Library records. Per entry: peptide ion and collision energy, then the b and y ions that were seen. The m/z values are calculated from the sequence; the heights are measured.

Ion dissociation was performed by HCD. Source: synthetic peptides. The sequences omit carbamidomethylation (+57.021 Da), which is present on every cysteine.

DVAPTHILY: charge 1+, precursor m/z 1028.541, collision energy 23
545.308=110[y4] 621.299=310[b6] 734.383=1000[b7] 743.409=450[y6] 814.446=140[y7]
847.467=680[b8] 913.514=80[y8]

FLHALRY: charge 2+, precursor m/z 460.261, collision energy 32
182.081=70[y1] 261.160=20[b2] 330.185=1000[y5 2+] 338.182=30[y2] 386.727=110[y6 2+]
398.219=100[b3] 451.266=130[y3] 469.256=10[b4] 522.303=620[y4] 659.362=660[y5]
772.446=60[y6]

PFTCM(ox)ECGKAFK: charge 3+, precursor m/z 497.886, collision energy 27
147.113=160[y1] 245.128=240[b2] 275.671=10[y5 2+] 294.181=100[y2] 346.176=50[b3]
355.686=90[y6 2+] 365.218=120[y3] 493.313=10[y4] 493.725=60[y8 2+] 506.207=90[b4]
550.335=200[y5] 573.741=240[y9 2+] 599.738=140[b10 2+] 624.265=1000[y10 2+] 653.242=50[b5]
673.272=80[b11 2+] 697.799=750[y11 2+] 710.365=180[y6] 782.285=80[b6] 839.408=100[y7]
986.443=90[y8] 999.337=20[b8] 1146.474=30[y9]

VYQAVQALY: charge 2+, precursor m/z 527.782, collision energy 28
182.081=1000[y1] 263.139=60[b2] 295.165=190[y2] 366.202=20[y3] 391.198=80[b3]
462.235=180[b4] 494.261=70[y4] 561.303=150[b5] 689.362=150[b6] 760.399=530[b7]
873.483=210[b8]

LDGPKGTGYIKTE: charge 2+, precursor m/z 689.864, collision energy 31
148.060=88[y1] 229.118=59[b2] 249.108=529[y2] 286.140=59[b3] 377.203=647[y3]
490.287=88[y4] 511.287=88[b5] 547.298=59[y10 2+] 565.814=59[b11 2+] 568.309=29[b6]
575.809=471[y11 2+] 616.338=676[b12 2+] 633.322=118[y12 2+] 669.357=88[b7] 726.378=88[b8]
868.441=147[y8] 889.441=588[b9] 1002.525=1000[b10] 1130.620=265[b11] 1150.610=29[y11]

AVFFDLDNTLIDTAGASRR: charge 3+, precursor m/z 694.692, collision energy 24
171.113=260[b2] 318.181=170[b3] 359.701=10[y7 2+] 465.250=20[b4] 530.299=10[y10 2+]
580.277=20[b5] 580.823=20[y11 2+] 637.844=120[y12 2+] 695.358=310[y13 2+] 718.395=40[y7]
751.900=310[y14 2+] 809.413=1000[y15 2+] 882.947=810[y16 2+] 956.482=870[y17 2+]

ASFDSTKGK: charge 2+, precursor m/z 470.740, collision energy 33
147.113=200[y1] 159.076=220[b2] 204.134=230[y2] 332.229=230[y3] 391.706=250[y7 2+]
421.172=20[b4] 433.277=130[y4] 435.222=190[y8 2+] 520.309=520[y5] 635.336=1000[y6]
782.404=420[y7] 869.436=150[y8]

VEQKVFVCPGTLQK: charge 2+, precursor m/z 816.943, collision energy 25
147.113=60[y1] 229.118=90[b2] 275.171=80[y2] 357.177=250[b3] 388.255=70[y3]
485.272=260[b4] 489.303=10[y4] 546.325=20[y5] 584.340=660[b5] 638.858=210[y11 2+]
643.377=400[y6] 702.887=570[y12 2+] 731.409=220[b6] 743.890=30[b13 2+] 767.408=100[y13 2+]
803.408=580[y7] 830.477=410[b7] 902.476=330[y8] 990.508=240[b8] 1049.545=1000[y9]
1144.582=10[b10] 1148.613=490[y10] 1245.630=20[b11] 1276.708=120[y11] 1358.714=60[b12]
1404.767=10[y12] 1486.772=10[b13]

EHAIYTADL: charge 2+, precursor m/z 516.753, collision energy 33
132.102=800[y1] 247.129=720[y2] 267.109=440[b2] 338.146=1000[b3] 451.230=470[b4]
452.232=100[y8 2+] 614.293=250[b5] 715.341=190[b6] 786.378=90[b7] 901.405=200[b8]